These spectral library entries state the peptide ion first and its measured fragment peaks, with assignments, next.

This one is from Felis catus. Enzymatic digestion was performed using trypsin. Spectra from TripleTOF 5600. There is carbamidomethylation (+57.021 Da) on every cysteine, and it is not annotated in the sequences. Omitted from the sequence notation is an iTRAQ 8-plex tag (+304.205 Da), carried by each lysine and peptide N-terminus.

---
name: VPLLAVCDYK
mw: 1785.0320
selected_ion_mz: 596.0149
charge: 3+
mz_array: [404.28, 614.42, 614.39, 451.32, 201.18, 305.21, 451.30, 219.19, 727.50, 203.18, 276.07, 376.24, 205.19, 501.33, 136.08, 145.10, 221.20, 614.37, 798.56, 211.14, 798.53, 729.40, 475.32, 405.27, 223.20, 376.28, 133.04, 403.28, 183.15, 139.09, 405.29, 586.43, 376.29, 147.11, 602.35, 433.27, 141.09, 889.41, 889.44, 587.40, 143.11, 143.12, 376.26, 143.10, 798.51, 474.31, 324.23, 149.12, 727.53, 581.35, 375.25, 701.42, 580.36, 889.46, 450.32, 157.10, 509.31, 743.39, 364.26, 586.41, 215.12, 159.09, 304.22, 701.40]
intensity_array: [999, 470, 233, 231, 207, 158, 157, 122, 119, 108, 102, 102, 101, 94, 85, 84, 82, 82, 79, 78, 77, 75, 69, 68, 65, 64, 62, 61, 61, 60, 57, 57, 56, 56, 56, 53, 52, 50, 49, 48, 47, 47, 47, 46, 46, 45, 43, 43, 41, 38, 36, 35, 33, 33, 32, 32, 32, 32, 31, 30, 29, 29, 29, 29]
assignment: ["b1", "b3", "y2", "y1", null, "cleaved tag", null, null, "b4", null, null, null, null, "b2", "Imm-Y", null, null, null, null, "int(PL)", "b5", "y3", null, null, null, null, "Imm-C(cam)", null, "int(PL-28)", null, null, null, null, null, null, null, null, null, "y4", null, null, null, null, null, null, null, null, null, null, null, null, null, null, null, null, null, null, null, null, null, null, null, null, null]
Confidence: firm, 99%

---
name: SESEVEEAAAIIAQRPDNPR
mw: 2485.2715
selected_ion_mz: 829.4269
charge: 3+
mz_array: [2486.26, 386.22, 737.36, 598.29, 1091.55, 175.12, 1049.55, 836.41, 936.45, 386.20, 1171.57, 369.19, 219.19, 1051.56, 1236.57, 1392.77, 392.24, 835.45, 1163.61, 305.21, 1233.70, 203.18, 451.30, 143.11, 1050.53, 255.15, 1521.82, 217.08, 777.39, 965.45, 1165.53, 205.19, 1169.59, 229.12, 451.32, 143.10, 1091.51, 865.44, 1094.52, 1375.74, 145.11, 223.20, 201.19, 272.17, 936.48, 984.02, 983.48, 339.18, 521.27, 1006.52, 590.30, 548.38, 1353.75, 521.29, 259.09, 737.31, 965.51, 201.18, 1136.59, 1179.62, 802.75, 1304.67, 139.09, 147.11]
intensity_array: [999, 932, 594, 478, 423, 312, 310, 280, 280, 254, 248, 238, 237, 237, 229, 225, 221, 207, 207, 200, 196, 193, 193, 192, 192, 185, 182, 181, 177, 177, 174, 167, 166, 163, 163, 162, 162, 160, 156, 152, 152, 152, 148, 148, 148, 148, 133, 133, 133, 133, 126, 124, 122, 122, 122, 122, 122, 119, 119, 119, 118, 118, 118, 118]
assignment: ["prec", "y3", "b4", "y5", null, "y1", "y9-17", null, null, null, null, "y3-17", null, null, "b9", "y13", "b1", null, null, "cleaved tag", null, null, null, null, null, null, "y14", null, null, null, "b8", null, null, null, null, null, null, "y7-17", "b7", "y13-17", null, null, null, "y2", "b15-17^2", null, null, null, null, null, "b3-18", null, null, "b2", null, null, null, null, null, null, null, null, null, null]
Confidence: firm, 99%